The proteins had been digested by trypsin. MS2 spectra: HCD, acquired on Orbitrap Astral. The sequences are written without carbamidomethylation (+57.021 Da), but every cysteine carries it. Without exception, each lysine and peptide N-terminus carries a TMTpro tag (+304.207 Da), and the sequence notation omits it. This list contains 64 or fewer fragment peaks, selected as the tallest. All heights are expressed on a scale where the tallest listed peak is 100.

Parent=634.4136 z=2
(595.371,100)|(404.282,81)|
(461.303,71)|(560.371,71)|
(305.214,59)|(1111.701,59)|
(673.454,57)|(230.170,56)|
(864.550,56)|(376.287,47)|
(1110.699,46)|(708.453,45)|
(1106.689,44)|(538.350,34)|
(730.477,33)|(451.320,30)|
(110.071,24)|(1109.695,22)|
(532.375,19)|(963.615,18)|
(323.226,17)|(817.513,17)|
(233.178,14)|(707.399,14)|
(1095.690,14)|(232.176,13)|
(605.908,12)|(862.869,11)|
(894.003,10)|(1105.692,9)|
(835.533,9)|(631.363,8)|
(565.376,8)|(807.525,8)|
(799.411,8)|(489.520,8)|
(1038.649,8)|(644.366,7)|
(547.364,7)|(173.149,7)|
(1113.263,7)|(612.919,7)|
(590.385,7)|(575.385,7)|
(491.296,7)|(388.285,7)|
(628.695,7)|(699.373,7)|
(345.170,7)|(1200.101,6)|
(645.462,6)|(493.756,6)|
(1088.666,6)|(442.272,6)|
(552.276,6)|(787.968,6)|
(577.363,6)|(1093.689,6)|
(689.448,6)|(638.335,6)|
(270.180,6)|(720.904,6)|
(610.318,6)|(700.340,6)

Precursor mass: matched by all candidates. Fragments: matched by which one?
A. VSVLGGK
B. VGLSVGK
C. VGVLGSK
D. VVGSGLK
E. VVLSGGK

Answer: C (VGVLGSK).

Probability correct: 99%
Marked peaks: {"270.180": "int. GVL", "305.214": "intact tag", "376.287": "a1", "404.282": "b1", "451.320": "y1", "461.303": "b2", "532.375": "a3", "538.350": "y2", "560.371": "b3", "577.363": "y3-H2O", "595.371": "y3", "645.462": "a4", "673.454": "b4", "708.453": "y4", "730.477": "b5", "807.525": "y5", "817.513": "b6", "864.550": "y6"}